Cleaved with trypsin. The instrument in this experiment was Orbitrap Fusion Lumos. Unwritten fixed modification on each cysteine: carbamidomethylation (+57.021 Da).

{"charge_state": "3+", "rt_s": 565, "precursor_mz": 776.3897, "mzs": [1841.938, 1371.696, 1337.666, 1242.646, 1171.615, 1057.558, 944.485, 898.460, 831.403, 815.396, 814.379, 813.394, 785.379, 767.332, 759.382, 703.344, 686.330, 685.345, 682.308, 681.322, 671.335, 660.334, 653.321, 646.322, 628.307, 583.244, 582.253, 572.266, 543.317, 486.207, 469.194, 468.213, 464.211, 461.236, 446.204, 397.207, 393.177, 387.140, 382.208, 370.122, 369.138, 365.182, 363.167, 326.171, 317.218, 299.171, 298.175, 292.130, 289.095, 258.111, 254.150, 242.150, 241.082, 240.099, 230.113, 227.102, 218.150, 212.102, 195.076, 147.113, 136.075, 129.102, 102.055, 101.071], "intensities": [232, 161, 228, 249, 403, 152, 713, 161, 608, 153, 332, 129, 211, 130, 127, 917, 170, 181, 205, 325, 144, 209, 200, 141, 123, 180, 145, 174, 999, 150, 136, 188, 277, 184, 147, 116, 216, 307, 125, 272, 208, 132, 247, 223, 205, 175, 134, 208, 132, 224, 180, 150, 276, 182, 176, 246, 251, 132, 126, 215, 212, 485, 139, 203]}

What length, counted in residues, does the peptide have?
22 residues in total.

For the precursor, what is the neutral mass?
That works out to 2326.147 Da: (m/z − 1.00728) × 3.

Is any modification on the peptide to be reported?
No, none.

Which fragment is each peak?
y1 +K = 147.113, y2 +A = 218.150, y3 +V = 317.218, y5 +PE = 543.317, y6 +C = 703.344, y7 +Q = 831.403, y8 +L = 944.485, y9 +L = 1057.558, y11 +GG = 1171.615, y12 +A = 1242.646, y13 +E = 1371.696, y18 = 1841.938, b2 +QE = 258.111, y1-H2O = 129.102, y7-H2O = 813.394, y7-NH3 = 814.379, b2-H2O = 240.099, b2-NH3 = 241.082, b3-H2O = 369.138, b3-NH3 = 370.122, b4-H2O = 468.213, b4-NH3 = 469.194, b6-H2O = 582.253, b7-H2O = 681.322, b7-NH3 = 682.308, a1 = 101.071, a2 = 230.113, int(PE) = 227.102, int(LQ) = 242.150, int(QC) = 289.095, int(AGGL) = 299.171, int(PEV) = 326.171, int(PEVA) = 397.207, immonium E = 102.055

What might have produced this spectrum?
* QEEVGGVKEEAGGLLQCPEVAK (very high)

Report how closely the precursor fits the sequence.
Referenced to the computed m/z of 776.3898, the error is -0.1 ppm.